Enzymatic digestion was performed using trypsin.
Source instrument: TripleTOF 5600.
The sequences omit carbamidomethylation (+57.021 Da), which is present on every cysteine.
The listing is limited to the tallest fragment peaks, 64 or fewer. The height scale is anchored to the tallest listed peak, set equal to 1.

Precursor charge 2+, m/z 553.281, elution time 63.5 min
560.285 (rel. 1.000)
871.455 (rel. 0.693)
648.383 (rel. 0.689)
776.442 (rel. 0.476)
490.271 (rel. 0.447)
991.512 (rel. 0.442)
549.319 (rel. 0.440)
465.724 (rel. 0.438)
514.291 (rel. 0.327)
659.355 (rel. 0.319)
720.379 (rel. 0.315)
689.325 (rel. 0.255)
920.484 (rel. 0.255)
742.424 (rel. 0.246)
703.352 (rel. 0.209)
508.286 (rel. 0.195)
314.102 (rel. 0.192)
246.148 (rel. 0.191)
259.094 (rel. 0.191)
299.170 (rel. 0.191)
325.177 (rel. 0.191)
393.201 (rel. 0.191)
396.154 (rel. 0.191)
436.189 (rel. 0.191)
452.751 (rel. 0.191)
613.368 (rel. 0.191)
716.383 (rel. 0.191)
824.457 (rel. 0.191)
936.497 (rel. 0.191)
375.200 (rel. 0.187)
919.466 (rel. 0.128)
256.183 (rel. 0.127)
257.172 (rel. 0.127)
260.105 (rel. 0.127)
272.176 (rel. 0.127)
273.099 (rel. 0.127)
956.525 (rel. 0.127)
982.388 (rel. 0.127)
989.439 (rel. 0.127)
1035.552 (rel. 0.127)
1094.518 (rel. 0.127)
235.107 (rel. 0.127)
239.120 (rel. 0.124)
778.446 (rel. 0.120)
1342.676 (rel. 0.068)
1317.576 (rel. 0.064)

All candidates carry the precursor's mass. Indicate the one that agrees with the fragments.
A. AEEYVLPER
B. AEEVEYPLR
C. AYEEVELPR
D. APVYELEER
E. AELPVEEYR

C - AYEEVELPR. Totals of matched b and y ions: 3 for A, 1 for B, 6 for C, 0 for D and 0 for E.

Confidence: 99%
Fragment ions:
m/z 235.11: b2
m/z 272.18: y2
m/z 514.29: y4
m/z 613.37: y5
m/z 742.42: y6
m/z 871.46: y7